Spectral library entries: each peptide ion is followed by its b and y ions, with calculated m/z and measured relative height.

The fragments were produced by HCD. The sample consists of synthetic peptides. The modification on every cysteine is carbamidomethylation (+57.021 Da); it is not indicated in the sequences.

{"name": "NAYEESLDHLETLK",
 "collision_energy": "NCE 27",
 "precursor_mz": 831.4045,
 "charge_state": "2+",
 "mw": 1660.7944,
 "mz": [738.864, 1313.658, 349.151, 1055.573, 1184.616, 186.087, 1476.722, 855.457, 774.383, 740.430, 361.245, 968.541, 478.193, 147.113, 657.333, 490.287, 1301.564, 260.197, 603.371, 1402.612, 1172.522, 607.236, 1059.438, 1515.696, 592.812, 694.268, 701.810, 922.379, 528.290, 651.286, 807.352],
 "h": [100, 63, 50, 50, 50, 36, 33, 32, 31, 25, 20, 19, 18, 17, 16, 15, 15, 11, 11, 9, 8, 7, 7, 7, 6, 4, 4, 4, 3, 1, 1],
 "label": ["y12^2", "y11", "b3", "y9", "y10", "b2", "y12", "y7", "y13^2", "y6", "y3", "y8", "b4", "y1", "y11^2", "y4", "b11", "y2", "y5", "b12", "b10", "b5", "b9", "b13", "y10^2", "b6", "b12^2", "b8", "y9^2", "b11^2", "b7"]}

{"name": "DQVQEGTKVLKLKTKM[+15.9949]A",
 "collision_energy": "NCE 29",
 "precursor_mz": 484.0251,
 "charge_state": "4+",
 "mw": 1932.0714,
 "mz": [564.003, 244.093, 530.980, 731.937, 445.279, 667.415, 488.294, 466.233, 795.966, 237.090, 594.328, 707.412, 343.161, 354.210, 474.799, 524.333, 418.257, 447.258, 588.381, 606.689, 835.507],
 "h": [100, 43, 37, 28, 11, 11, 8, 5, 5, 4, 4, 4, 3, 3, 2, 2, 1, 1, 1, 1, 1],
 "label": ["y15^3", "b2", "y14^3", "y13^2", "y12^3", "y12^2", "y13^3", "y4", "y14^2", "y2", "y5", "y6", "b3", "y6^2", "y8^2", "y9^2", "y7^2", "b12^3", "y10^2", "y16^3", "y7"]}

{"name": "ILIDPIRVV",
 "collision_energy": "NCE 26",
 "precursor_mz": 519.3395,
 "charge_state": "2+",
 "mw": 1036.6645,
 "mz": [811.504, 227.175, 583.393, 698.420, 292.200, 924.588, 455.286, 340.259, 406.255, 462.797, 821.524, 217.155, 373.256, 486.340],
 "h": [100, 67, 64, 58, 15, 13, 9, 5, 4, 3, 2, 1, 1, 1],
 "label": ["y7", "b2", "y5", "y6", "y5^2", "y8", "b4", "b3", "y7^2", "y8^2", "b7", "y2", "y3", "y4"]}

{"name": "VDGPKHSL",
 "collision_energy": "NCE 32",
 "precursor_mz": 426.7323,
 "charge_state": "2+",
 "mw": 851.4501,
 "mz": [319.685, 356.193, 638.362, 753.389, 219.134, 377.198, 215.103, 132.102, 361.185, 581.341, 110.071, 317.669, 291.174, 484.288, 721.363, 634.331, 272.124, 497.272],
 "h": [100, 71, 71, 69, 50, 48, 47, 25, 18, 18, 16, 13, 12, 12, 11, 9, 7, 6],
 "label": ["y6^2", "y3", "y6", "y7", "y2", "y7^2", "b2", "y1", "b7^2", "y5", "H immonium", "b6^2", "y5^2", "y4", "b7", "b6", "b3", "b5"]}

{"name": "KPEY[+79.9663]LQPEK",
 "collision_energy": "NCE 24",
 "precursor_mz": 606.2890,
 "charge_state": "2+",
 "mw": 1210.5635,
 "mz": [542.242, 373.208, 839.370, 1083.476, 1065.465, 226.155, 986.423, 147.113, 355.198, 857.380, 711.311, 614.351, 501.267, 276.155, 420.189, 533.236, 936.423],
 "h": [100, 78, 72, 54, 32, 28, 26, 22, 17, 17, 13, 5, 3, 2, 2, 2, 2],
 "label": ["y8^2", "y3", "b6", "y8", "b8", "b2", "y7", "y1", "b3", "y6", "b5", "y5", "y4", "y2", "b6^2", "b8^2", "b7"]}

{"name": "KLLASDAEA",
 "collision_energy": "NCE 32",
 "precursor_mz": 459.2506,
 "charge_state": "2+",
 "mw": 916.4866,
 "mz": [628.366, 699.404, 828.446, 355.270, 426.307, 513.340, 219.098, 242.186],
 "h": [100, 88, 40, 22, 22, 11, 10, 8],
 "label": ["b6", "b7", "b8", "b3", "b4", "b5", "y2", "b2"]}

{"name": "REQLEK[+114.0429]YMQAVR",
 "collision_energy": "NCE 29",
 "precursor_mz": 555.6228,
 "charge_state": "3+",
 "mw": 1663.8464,
 "mz": [604.324, 767.387, 473.283, 656.336, 527.294, 345.224, 414.210, 175.119, 898.474, 449.741, 505.266, 1009.525, 531.272, 274.187, 302.665, 286.151, 384.197, 596.793, 1061.537, 569.787, 660.822, 1138.567],
 "h": [100, 79, 76, 66, 35, 31, 22, 20, 17, 15, 14, 13, 10, 9, 5, 4, 4, 4, 4, 2, 2, 2],
 "label": ["y5", "y6", "y4", "b5", "b4", "y3", "b3", "y1", "b6", "b6^2", "y7^2", "y7", "b7^2", "y2", "y5^2", "b2", "y6^2", "b8^2", "b7", "y8^2", "b9^2", "y8"]}

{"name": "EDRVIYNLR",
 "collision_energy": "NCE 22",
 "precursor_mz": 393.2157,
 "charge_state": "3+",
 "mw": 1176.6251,
 "mz": [565.309, 402.246, 500.246, 613.330, 288.203, 524.799, 175.119, 389.235, 401.178, 467.285, 678.393, 250.627, 307.169, 339.700, 776.394, 201.627],
 "h": [100, 69, 25, 21, 16, 9, 8, 5, 4, 4, 4, 3, 2, 2, 2, 1],
 "label": ["y4", "y3", "b4", "b5", "y2", "y8^2", "y1", "y6^2", "b3", "y7^2", "y5", "b4^2", "b5^2", "y5^2", "b6", "y3^2"]}

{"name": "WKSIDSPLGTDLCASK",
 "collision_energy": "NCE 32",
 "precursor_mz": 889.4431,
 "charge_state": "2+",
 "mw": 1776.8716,
 "mz": [315.182, 1061.530, 578.297, 465.213, 851.393, 402.214, 1148.562, 234.145, 305.182, 1263.589, 1463.705, 693.324, 147.113, 630.325, 794.371, 964.477, 796.403, 531.268, 1376.673, 515.298, 717.357, 816.390, 1313.674, 814.409, 927.493],
 "h": [100, 92, 76, 75, 67, 62, 57, 52, 38, 35, 34, 33, 29, 20, 19, 19, 16, 15, 11, 10, 10, 5, 5, 4, 4],
 "label": ["b2", "y10", "y5", "y4", "y8", "b3", "y11", "y2", "y3", "y12", "y14", "y6", "y1", "b5", "y7", "y9", "y15^2", "y10^2", "y13", "b4", "b6", "b15^2", "b12", "b7", "b8"]}

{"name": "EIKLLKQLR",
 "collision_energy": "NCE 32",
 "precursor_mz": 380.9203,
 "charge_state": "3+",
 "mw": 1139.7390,
 "mz": [416.262, 544.357, 288.203, 175.119, 657.441, 449.813, 770.525, 272.682, 385.766, 329.224, 484.313, 506.355, 371.229, 597.397],
 "h": [100, 45, 39, 34, 26, 16, 16, 7, 7, 6, 4, 2, 1, 1],
 "label": ["y3", "y4", "y2", "y1", "y5", "y7^2", "y6", "y4^2", "y6^2", "y5^2", "b4", "y8^2", "b3", "b5"]}